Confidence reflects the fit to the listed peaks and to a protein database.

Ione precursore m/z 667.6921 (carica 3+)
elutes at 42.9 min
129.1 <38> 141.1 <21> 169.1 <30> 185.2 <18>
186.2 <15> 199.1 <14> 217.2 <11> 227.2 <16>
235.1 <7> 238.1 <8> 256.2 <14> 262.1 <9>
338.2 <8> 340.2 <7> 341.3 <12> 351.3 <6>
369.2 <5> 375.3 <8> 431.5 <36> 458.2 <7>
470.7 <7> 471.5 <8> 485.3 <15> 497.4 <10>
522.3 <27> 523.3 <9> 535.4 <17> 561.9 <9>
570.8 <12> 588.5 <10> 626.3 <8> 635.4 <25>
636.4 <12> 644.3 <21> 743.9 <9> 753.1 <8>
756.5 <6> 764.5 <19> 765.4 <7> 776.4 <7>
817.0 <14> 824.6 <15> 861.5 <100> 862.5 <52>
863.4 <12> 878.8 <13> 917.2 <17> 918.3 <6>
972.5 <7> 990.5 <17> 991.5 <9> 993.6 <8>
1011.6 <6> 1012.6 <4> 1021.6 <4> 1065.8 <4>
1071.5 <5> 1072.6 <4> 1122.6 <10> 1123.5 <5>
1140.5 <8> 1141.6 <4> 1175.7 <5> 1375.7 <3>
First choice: APSLKEAEGKEPELFLSR - firm, 99%
Mods: none | Mass error: -1.7 ppm | Intensity explained: 67% | Cleavages seen: 13 of 17 | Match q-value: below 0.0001 | Protein match: IQ calmodulin-binding motif-containing protein 1 (IQCB1, Q15051)
Labelled peaks: 141.1 a2, 169.1 b2, 185.2 b4++, 238.1 b3-H2O, 256.2 b3, 262.1 y2, 351.3 b4-H2O, 369.2 b4, 375.3 y3, 431.5 y7++, 497.4 b5 or b10-H2O++, 522.3 y4, 523.3 y4 iso1, 561.9 b11-H2O++, 570.8 b11++, 588.5 y10++, 626.3 b6, 635.4 y5, 636.4 y5 iso1, 743.9 y13-H2O++, 753.1 y13++, 764.5 y6, 765.4 y6 iso1, 817.0 y14++, 861.5 y7, 862.5 y7 iso1, 917.2 y16++, 972.5 y8-H2O, 990.5 y8, 991.5 y8 iso1, 993.6 b10-H2O, 1011.6 b10, 1012.6 b10 iso1, 1122.6 b11-H2O, 1140.5 b11, 1141.6 b11 iso1, 1175.7 y10, 1375.7 y12

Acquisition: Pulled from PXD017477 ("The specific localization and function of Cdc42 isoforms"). Species: Homo sapiens. Sample details: strain: HEK; material: cell lysate; extract: GFP-Trap immunoprecipitation, on-bead trypsin/LysC digest; time: 2 days after transfection. Enzyme: trypsin. Note that the data were acquired on Orbitrap Fusion with HCD fragmentation. Fragment m/z values are accurate only to about 0.5.